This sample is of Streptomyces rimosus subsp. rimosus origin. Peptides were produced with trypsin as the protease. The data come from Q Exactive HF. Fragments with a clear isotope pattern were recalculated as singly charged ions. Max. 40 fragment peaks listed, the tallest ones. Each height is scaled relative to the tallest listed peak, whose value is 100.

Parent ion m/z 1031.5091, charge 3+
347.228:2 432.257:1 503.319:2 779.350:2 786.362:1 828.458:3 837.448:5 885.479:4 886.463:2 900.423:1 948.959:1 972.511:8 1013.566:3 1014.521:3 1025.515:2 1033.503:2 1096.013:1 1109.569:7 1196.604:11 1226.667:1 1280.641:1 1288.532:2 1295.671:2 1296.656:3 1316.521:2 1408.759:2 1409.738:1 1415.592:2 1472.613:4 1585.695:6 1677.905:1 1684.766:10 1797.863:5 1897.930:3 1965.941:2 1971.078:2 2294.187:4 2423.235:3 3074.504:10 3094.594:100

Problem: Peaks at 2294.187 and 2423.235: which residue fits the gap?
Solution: A residue mass of 129.043, that of glutamate (E), matches the observed gap of 129.048.

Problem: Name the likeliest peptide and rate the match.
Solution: SGAETSHEGHEGHVGIVLVSHSGPVAESVAR - 0.99

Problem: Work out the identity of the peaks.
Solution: 1196.60 [y12], 1684.77 [b17], 972.51 [y10], 1109.57 [y11], 1585.70 [b16], 1797.86 [b18], 2294.19 [y23], 885.48 [y9], 1472.61 [b15], 828.46 [y8], 2423.24 [y24], 1971.08 [y20], 1025.52 [p-H2O(3+)], 1408.76 [y14], 1295.67 [y13], 1415.59 [b14], 1965.94 [b20-H2O], 1288.53 [a13], 1316.52 [b13], 1280.64 [y25(2+)], 948.96 [b19(2+)], 432.26 [y4]

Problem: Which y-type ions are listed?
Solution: y4, y8, y9, y10, y11, y12, y13, y14, y20, y23, y24 and y25.